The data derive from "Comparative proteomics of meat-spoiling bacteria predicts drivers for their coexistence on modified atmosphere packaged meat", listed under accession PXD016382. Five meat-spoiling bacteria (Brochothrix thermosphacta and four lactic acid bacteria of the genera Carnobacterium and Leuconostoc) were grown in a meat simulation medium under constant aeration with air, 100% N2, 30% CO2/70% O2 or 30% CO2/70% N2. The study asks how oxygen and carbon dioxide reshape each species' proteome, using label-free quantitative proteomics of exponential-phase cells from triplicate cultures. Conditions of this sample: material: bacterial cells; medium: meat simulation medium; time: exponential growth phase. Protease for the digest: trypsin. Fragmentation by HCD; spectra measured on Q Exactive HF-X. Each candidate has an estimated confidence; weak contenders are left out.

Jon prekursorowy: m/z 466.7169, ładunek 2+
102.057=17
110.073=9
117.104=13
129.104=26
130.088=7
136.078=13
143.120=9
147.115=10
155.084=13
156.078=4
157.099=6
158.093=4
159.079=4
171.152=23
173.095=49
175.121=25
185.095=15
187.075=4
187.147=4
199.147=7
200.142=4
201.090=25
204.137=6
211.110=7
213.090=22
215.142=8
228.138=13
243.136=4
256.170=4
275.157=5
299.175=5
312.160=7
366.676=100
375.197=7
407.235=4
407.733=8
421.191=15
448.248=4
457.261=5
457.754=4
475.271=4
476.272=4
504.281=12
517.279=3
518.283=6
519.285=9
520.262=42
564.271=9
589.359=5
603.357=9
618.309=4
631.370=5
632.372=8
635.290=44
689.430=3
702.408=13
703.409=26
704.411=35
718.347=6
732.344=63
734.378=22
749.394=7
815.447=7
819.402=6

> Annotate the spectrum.
175.121 (y1 +R), 421.191 (y3 +MD), 520.262 (y4 +V), 635.290 (y5 +D), 732.344 (y6 +P), 366.676 (y6^2), 201.090 (b2 +AE), 158.093 (y1-NH3), 173.095 (a2), 185.095 (PD-CO internal), 213.090 (PD internal), 312.160 (PDV internal), 102.057 (imm E)

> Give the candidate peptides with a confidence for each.
AEPDVMDR 0.99

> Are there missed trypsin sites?
Count: 0.